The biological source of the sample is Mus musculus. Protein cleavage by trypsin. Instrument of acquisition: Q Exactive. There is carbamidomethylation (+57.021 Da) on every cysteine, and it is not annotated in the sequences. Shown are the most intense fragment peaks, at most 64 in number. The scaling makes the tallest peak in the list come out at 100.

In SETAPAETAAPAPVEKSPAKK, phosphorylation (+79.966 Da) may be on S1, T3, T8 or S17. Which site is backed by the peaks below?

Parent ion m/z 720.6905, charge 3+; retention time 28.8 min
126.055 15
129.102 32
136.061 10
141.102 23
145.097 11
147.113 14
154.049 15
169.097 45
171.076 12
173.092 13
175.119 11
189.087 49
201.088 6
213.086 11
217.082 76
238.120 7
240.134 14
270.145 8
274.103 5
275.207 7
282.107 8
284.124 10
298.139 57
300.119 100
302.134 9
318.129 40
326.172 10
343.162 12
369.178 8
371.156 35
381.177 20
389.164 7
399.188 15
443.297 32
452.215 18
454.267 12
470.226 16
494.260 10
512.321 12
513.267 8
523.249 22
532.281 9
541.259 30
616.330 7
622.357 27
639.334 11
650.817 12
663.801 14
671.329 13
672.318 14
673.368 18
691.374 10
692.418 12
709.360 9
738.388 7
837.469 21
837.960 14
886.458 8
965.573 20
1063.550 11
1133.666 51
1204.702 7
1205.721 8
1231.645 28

The fragment evidence, y_9++ at 532.281, y_9+ at 1063.550 and y_11+ at 1231.645, agrees with S17 but not with T8. There is a fit between b_3+ at 318.129, y_9+ at 1063.550 and y_11+ at 1231.645 and S17, and none between b_3+ at 318.129, y_9+ at 1063.550 and y_11+ at 1231.645 and T3. Compatible with b_2+ at 217.082, b_3+ at 318.129 and y_11+ at 1231.645: S17. Not compatible: S1. Answer: S17 (SETAPAETAAPAPVEKS(ph)PAKK).

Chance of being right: 0.99
Peak identities: 147.113 = y_1+; 275.207 = y_2+; 443.297 = y_4+; 738.388 = y_6+; 1063.550 = y_9+; 532.281 = y_9++; 1231.645 = y_11+; 616.330 = y_11++; 886.458 = y_17++; 217.082 = b_2+; 318.129 = b_3+; 389.164 = b_4+; 129.102 = y_1-H2O+; 512.321 = y_5-H3PO4+; 965.573 = y_9-H3PO4+; 1133.666 = y_11-H3PO4+; 1204.702 = y_12-H3PO4+; 837.469 = y_17-H3PO4++; 300.119 = b_3-H2O+; 371.156 = b_4-H2O+; 189.087 = a_2+; 141.102 = internal-AP-CO; 145.097 = internal-TA-CO; 169.097 = internal-AP; 173.092 = internal-TA; 201.088 = internal-AE; 240.134 = internal-APA; 270.145 = internal-TAP; 284.124 = internal-ETA-H2O; 298.139 = internal-PAE; 302.134 = internal-ETA; 326.172 = internal-PVE; 369.178 = internal-APAE; 399.188 = internal-ETAP; 454.267 = internal-PVEK; 470.226 = internal-PAETA; 494.260 = internal-PAPVE; 541.259 = internal-PAETAA; 622.357 = internal-PAPVEK